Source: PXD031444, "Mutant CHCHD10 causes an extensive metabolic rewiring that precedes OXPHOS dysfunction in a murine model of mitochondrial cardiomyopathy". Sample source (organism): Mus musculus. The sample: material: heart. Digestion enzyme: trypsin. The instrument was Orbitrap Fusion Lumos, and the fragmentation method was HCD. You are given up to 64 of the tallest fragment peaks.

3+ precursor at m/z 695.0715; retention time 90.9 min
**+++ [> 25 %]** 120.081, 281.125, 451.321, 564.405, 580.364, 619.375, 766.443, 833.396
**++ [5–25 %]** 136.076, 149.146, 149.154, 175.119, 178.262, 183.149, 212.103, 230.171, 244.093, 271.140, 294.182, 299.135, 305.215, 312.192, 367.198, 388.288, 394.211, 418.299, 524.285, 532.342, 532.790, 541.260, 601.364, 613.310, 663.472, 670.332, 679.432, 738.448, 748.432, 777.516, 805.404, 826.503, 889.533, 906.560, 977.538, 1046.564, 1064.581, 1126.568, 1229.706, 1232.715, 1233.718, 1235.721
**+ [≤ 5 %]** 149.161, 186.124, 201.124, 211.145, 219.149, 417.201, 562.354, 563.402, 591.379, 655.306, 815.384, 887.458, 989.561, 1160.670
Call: (tmtpro)-LNSFPNSIENVLK(tmtpro), 99%
Mods: a TMTpro tag on the N-terminus and a TMTpro tag on K13
Molecular formula: C82[13C]14H157N19[15N]4O27
Precursor error: -2.1 ppm
Matched intensity: 61%
Taxon: Mus musculus
Observed mass: 2082.193 Da
Stretches of unproven order: P5-N6
Assigned peaks: 120.081 (Imm-F); 201.124 (int SI); 212.103 (int PN); 244.093 (int EN); 281.125 (int PNS-H2O); 299.135 (int PNS); 305.215 (cleaved tag); 418.299 (b1+); 451.321 (y1+); 532.342 (b2+); 541.260 (int PNSIE); 564.405 (y2+); 591.379 (a3+); 601.364 (b3-H2O+); 619.375 (b3+); 655.306 (int PNSIEN); 663.472 (y3+); 738.448 (a4+); 748.432 (b4-H2O+); 766.443 (b4+); 777.516 (y4+); 889.533 (y5-NH3+); 906.560 (y5+); 977.538 (b6+); 1046.564 (b7-H2O+); 1064.581 (b7+)